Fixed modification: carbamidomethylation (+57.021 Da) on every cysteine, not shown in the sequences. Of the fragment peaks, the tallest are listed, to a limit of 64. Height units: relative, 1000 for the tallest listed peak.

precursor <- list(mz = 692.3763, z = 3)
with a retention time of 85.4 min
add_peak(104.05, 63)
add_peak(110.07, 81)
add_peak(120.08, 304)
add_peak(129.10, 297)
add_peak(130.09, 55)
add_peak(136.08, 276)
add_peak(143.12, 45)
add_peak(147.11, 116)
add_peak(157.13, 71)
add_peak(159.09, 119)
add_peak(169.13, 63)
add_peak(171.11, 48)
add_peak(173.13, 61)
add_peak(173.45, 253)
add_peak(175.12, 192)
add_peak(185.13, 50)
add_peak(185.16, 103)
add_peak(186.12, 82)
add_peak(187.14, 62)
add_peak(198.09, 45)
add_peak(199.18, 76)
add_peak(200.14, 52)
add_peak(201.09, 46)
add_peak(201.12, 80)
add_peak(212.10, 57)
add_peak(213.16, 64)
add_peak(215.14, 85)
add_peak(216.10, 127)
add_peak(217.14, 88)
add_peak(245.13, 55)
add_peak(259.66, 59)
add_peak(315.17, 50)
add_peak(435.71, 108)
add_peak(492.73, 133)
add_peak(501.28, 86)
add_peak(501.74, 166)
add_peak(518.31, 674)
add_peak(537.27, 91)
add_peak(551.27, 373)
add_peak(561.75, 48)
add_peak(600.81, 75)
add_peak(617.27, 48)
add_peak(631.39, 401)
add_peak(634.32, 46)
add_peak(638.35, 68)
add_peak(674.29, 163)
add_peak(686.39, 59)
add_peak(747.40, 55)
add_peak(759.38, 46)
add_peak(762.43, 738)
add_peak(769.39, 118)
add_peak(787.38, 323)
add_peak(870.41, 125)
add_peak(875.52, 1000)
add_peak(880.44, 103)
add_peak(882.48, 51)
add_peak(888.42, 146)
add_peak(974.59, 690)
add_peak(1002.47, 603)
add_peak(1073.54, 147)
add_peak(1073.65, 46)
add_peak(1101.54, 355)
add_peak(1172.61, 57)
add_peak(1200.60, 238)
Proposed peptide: VRDDMGLTNVVIMLPFVR
ID confidence: very high, 99%
Competing matches: nothing close
Modifications: none; Theoretical neutral mass: 2074.1067 Da; Source protein: Phosphoenolpyruvate synthase (ppsA, A0AA86ALG4); Residues: 630-647; Organism: Sulfurospirillum multivorans; Order not shown by the fragments: V1-M5, P15-V17
Ion assignments: {"y7": 875.52, "y6": 762.43, "y8": 974.59, "y4": 518.31, "b9": 1002.47, "y5": 631.39, "b10++": 551.27, "b10": 1101.54, "b7": 787.38, "b2-NH3++": 120.08, "b11": 1200.60, "y1": 175.12, "b9++": 501.74, "b6": 674.29, "a10": 1073.54, "b8": 888.42, "b9-H2O++": 492.73, "int TN": 216.10, "b8-H2O": 870.41, "b8-H2O++": 435.71, "int VI-CO": 185.16, "int IM-CO": 217.14, "y4-NH3": 501.28, "int LT": 215.14, "b11++": 600.81, "int VI": 213.16, "Imm-M": 104.05, "int LT-CO": 187.14, "y4++": 259.66, "a11": 1172.61, "int IM": 245.13, "int TNV": 315.17, "int GL": 171.11, "b5": 617.27, "a7": 759.38, "y9": 1073.65, "int TN-H2O": 198.09, "int GL-CO": 143.12}

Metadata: Species in the dataset: Sulfurospirillum multivorans and Sulfurospirillum cavolei NBRC 109482. Sample details: material: cells; extract: crude extract, short SDS gel cleanup. The protein sample was treated with trypsin for digestion. The peptide ions were fragmented by HCD; the mass spectrometer was Orbitrap Fusion.